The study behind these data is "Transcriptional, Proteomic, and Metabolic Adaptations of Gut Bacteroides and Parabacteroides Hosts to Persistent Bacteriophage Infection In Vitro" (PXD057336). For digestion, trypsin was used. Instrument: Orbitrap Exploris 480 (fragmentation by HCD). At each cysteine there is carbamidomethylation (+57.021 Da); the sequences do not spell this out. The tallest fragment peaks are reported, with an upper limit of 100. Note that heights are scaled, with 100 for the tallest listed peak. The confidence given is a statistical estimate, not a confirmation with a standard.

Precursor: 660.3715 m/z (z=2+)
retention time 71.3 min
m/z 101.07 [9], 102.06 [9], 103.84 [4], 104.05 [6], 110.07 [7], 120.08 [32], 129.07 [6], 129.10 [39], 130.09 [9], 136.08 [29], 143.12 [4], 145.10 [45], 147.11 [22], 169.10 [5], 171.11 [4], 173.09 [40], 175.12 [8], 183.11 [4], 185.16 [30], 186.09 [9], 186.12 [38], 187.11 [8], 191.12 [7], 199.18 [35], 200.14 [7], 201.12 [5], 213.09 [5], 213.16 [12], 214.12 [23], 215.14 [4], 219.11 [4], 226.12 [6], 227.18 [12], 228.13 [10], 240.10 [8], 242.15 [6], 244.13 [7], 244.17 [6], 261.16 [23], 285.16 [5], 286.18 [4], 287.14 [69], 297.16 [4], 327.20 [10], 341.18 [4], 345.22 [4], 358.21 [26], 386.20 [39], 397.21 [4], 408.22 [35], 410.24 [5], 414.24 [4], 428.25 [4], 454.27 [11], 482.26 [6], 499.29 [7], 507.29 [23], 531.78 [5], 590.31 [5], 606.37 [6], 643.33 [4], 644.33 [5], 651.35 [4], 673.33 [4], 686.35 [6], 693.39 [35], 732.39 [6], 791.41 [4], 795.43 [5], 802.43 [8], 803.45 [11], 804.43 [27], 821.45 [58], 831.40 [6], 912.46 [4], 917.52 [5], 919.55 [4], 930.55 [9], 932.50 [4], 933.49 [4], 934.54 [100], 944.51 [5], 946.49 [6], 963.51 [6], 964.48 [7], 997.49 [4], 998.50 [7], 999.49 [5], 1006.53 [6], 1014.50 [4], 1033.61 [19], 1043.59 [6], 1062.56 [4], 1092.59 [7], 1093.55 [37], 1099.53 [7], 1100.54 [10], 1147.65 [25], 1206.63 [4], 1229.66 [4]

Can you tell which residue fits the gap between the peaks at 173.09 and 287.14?
The step is 114.05; asparagine (N) has residue mass 114.04 and matches it.

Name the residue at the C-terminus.
K, lysine.

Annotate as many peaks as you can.
m/z 147.11: y1 +K
m/z 261.16: y2 +N
m/z 408.22: y3 +F
m/z 507.29: y4 +V
m/z 693.39: y6 +SV
m/z 821.45: y7 +Q
m/z 934.54: y8 +I
m/z 1033.61: y9 +V
m/z 1147.65: y10 +N
m/z 173.09: b2 +TA
m/z 287.14: b3 +N
m/z 386.20: b4 +V
m/z 499.29: b5 +I
m/z 129.10: y1-H2O
m/z 130.09: y1-NH3
m/z 244.13: y2-NH3
m/z 803.45: y7-H2O
m/z 804.43: y7-NH3
m/z 482.26: b5-NH3
m/z 795.43: b8-H2O
m/z 145.10: a2
m/z 358.21: a4
m/z 169.10: internal-SV-H2O
m/z 185.16: internal-VI-CO
m/z 186.09: internal-AN
m/z 186.12: internal-NV-CO
m/z 187.11: internal-SV
m/z 213.16: internal-VI
m/z 214.12: internal-NV
m/z 242.15: internal-IQ
m/z 285.16: internal-ANV
m/z 286.18: internal-SVV
m/z 327.20: internal-NVI
m/z 428.25: internal-VIQS
m/z 101.07: Q immonium
m/z 120.08: F immonium

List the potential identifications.
  TANVIQSVVFNK, probability 0.99

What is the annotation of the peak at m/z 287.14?
Assignment for m/z 287.14: b3, i.e. the first 3 residues (TAN), charge 1+.